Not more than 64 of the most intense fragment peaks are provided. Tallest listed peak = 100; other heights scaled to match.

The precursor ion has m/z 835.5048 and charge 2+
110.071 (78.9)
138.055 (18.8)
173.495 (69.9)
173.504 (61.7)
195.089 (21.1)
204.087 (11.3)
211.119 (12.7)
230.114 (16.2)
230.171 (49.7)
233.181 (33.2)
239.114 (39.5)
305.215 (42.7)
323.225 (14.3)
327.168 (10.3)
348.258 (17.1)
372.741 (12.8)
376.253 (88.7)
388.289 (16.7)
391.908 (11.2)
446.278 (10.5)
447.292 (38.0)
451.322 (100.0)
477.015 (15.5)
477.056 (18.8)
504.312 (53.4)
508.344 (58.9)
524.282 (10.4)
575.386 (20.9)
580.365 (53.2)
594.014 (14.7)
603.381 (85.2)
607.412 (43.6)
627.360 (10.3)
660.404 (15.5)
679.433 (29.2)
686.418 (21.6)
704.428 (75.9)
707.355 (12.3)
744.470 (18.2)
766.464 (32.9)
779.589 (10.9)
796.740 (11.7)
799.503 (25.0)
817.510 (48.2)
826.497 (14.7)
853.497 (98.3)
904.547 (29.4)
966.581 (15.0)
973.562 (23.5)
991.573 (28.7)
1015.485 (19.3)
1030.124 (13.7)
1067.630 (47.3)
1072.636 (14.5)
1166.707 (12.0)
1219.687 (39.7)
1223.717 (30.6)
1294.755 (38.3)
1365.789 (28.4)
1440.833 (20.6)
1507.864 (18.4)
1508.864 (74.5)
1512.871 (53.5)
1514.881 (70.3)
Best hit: (tmtpro)-AAGVTISSVEK(tmtpro)
P(correct): 0.99
Modified residues: a TMTpro tag on the N-terminus and a TMTpro tag on K11; Mass error: +2.6 ppm; Matched intensity: 52%; Cleavages seen: 10 of 10; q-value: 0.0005; Protein match: Pyrroline-5-carboxylate reductase 2 (Pycr2, Q922Q4); Position in protein: 96-106; Organism: Mus musculus; Observed mass: 1668.995 Da; Peptide ends: one end was not made by the enzyme; Order taken from the database: none
What each peak is: {"305.215": "tag ion", "348.258": "a1", "376.253": "b1", "447.292": "b2", "451.322": "y1", "504.312": "b3", "575.386": "a4", "580.365": "y2", "603.381": "b4", "679.433": "y3", "686.418": "b5-H2O", "704.428": "b5", "766.464": "y4", "799.503": "b6-H2O", "817.510": "b6", "826.497": "precursor-H2O²⁺", "853.497": "y5", "904.547": "b7", "966.581": "y6", "973.562": "b8-H2O", "991.573": "b8", "1067.630": "y7", "1072.636": "b9-H2O", "1166.707": "y8", "1219.687": "b10", "1223.717": "y9", "1294.755": "y10"}

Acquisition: Sample: Mus musculus. Protease for the digest: trypsin. Spectra were recorded on Orbitrap Fusion using HCD fragmentation.